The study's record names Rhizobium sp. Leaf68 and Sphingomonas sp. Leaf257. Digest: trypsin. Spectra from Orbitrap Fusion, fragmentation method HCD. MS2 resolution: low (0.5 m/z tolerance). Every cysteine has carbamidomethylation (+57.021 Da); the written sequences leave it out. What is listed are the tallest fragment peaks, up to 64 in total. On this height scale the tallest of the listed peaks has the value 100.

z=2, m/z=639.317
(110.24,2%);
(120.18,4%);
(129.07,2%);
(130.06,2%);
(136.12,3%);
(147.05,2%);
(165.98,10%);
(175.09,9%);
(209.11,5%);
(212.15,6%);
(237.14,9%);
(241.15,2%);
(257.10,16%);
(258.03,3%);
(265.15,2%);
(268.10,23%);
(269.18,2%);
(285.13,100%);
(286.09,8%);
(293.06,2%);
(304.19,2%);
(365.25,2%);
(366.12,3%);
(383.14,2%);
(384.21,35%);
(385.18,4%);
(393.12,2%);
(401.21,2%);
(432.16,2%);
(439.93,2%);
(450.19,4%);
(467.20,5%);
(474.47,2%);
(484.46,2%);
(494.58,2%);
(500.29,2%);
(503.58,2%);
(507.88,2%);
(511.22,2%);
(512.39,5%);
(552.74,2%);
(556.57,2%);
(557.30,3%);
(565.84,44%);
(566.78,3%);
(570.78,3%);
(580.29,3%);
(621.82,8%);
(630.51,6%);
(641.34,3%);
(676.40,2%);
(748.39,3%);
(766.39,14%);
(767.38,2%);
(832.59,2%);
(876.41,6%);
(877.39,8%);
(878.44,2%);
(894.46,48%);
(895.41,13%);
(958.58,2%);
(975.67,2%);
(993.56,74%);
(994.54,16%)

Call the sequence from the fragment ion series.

The precursor has m/z 639.317 and charge 2+, which gives a neutral mass of 1276.619 Da.

From the C-terminus, the y series, with water plus one proton (19.018) as its origin:
y1 175.09: +156.07 = R
y2 304.19: +129.10 = E
y3 467.20: +163.01 = Y
y4 580.29: +113.09 = L/I
y 766.39: +186.10 = a gap consistent with W, or A + D, or E + G, or S + V
y 894.46: +128.07 = K/Q
y 993.56: +99.10 = V
Whole peptide (MH+) minus the last y ion: 284.07 = a gap consistent with F + H, or H + M(+15.99), or K/Q + R

b series, read from the N-terminus, starting from a proton (1.007):
b2 285.13: +284.12 = a gap consistent with F + H, or H + M(+15.99), or K/Q + R
b3 384.21: +99.08 = V
b4 512.39: +128.18 = K/Q
b5 641.34: +128.95 = E

Joining the ladders at b 641.34 and y 580.29: 57.00 = G

Combined: [284.12]V(K/Q)EGLYER. These steps give only the mass of each gap. Read L as L or I.

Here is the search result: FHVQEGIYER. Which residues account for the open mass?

284.12: FH, 284.127 by calculation
Total: 1276.620 Da calculated, 1276.619 Da from the precursor.

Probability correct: 0.99
Fragment matches: 175.09 = y1 | 304.19 = y2 | 467.20 = y3 | 580.29 = y4 | 766.39 = y6 | 894.46 = y7 | 993.56 = y8 | 565.84 = y9^2+ | 285.13 = b2 | 384.21 = b3 | 512.39 = b4 | 641.34 = b5 | 450.19 = y3-NH3 | 748.39 = y6-H2O | 876.41 = y7-H2O | 877.39 = y7-NH3 | 268.10 = b2-NH3 | 366.12 = b3-H2O | 257.10 = a2 | 630.51 = p-H2O^2+ | 136.12 = Imm-Y | 385.18 = b3 13C | 767.38 = y6 13C | 878.44 = y7-NH3 13C | 895.41 = y7 13C | 994.54 = y8 13C